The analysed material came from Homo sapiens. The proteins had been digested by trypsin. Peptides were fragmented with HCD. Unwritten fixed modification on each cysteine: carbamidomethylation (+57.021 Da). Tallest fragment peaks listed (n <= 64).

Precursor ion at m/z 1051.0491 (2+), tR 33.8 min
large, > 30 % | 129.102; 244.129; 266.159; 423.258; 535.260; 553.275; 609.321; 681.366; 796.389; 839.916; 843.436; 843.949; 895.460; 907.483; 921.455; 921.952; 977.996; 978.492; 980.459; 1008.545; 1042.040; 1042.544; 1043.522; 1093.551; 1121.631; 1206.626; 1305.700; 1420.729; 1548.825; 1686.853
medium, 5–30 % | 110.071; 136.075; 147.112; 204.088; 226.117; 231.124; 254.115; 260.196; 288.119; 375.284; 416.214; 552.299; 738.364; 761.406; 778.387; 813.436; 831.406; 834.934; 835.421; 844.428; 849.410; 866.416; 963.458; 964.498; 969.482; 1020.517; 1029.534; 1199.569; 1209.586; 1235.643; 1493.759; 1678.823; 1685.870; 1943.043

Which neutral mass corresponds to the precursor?
The expression (m/z − 1.00728) × 2 evaluates to 2100.084 Da.

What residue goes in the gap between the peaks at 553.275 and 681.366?
Spacing 128.091 -> lysine (K), residue mass 128.095.

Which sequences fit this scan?
TADKHKDVIINQEGEYIK
ID confidence: 99%

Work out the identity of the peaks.
147.112 = y1, 260.196 = y2, 423.258 = y3, 552.299 = y4, 609.321 = y5, 738.364 = y6, 866.416 = y7, 980.459 = y8, 1093.551 = y9, 1206.626 = y10, 1305.700 = y11, 1420.729 = y12, 1548.825 = y13, 1685.870 = y14, 843.436 = y14^2+, 907.483 = y15^2+, 288.119 = b3, 416.214 = b4, 553.275 = b5, 681.366 = b6, 796.389 = b7, 895.460 = b8, 1008.545 = b9, 1121.631 = b10, 1678.823 = b15, 839.916 = b15^2+, 921.455 = b16^2+, 977.996 = b17^2+, 129.102 = y1-H2O, 849.410 = y7-NH3, 834.934 = y14-NH3^2+, 535.260 = b5-H2O, 778.387 = b7-H2O, 831.406 = b15-NH3^2+, 969.482 = b17-NH3^2+, 1042.040 = p-H2O^2+, 1042.544 = p-NH3^2+, 244.129 = int DK, 266.159 = int KH, 110.071 = immonium H, 136.075 = immonium Y, 921.952 = b16^2+ 13C, 978.492 = b17^2+ 13C

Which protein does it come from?
Echinoderm microtubule-associated protein-like 4 (EML4, Q9HC35), residues 211 to 228.